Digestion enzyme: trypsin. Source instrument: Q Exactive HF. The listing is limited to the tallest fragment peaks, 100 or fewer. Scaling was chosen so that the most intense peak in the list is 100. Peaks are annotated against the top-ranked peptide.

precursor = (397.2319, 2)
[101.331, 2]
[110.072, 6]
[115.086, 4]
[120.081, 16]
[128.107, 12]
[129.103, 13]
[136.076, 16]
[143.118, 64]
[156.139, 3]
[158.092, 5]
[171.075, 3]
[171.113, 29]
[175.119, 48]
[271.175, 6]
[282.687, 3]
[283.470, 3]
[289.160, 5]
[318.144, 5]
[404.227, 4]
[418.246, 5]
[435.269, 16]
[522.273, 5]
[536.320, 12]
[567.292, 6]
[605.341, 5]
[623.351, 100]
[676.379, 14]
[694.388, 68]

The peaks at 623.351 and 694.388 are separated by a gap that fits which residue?
Here the gap is 71.037, a match for alanine (A) with its residue mass of 71.037.

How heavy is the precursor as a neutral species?
In daltons, 792.449, from (m/z − 1.00728) × 2.

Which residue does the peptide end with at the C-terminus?
Arginine, written R.

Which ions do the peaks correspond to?
175.119 y1 +R; 435.269 y3 +FI; 536.320 y4 +T; 623.351 y5 +S; 694.388 y6 +A; 171.113 b2 +VA; 158.092 y1-NH3; 271.175 y2-NH3; 418.246 y3-NH3; 605.341 y5-H2O; 676.379 y6-H2O; 143.118 a2; 120.081 immonium F

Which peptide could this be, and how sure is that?
VASTFIR
Chance of being right: 0.99

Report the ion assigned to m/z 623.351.
Assignment for m/z 623.351: y5, i.e. the last 5 residues (STFIR), charge 1+.

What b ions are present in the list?
b2.

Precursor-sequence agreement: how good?
Calculated m/z: 397.2320; error: -0.2 ppm.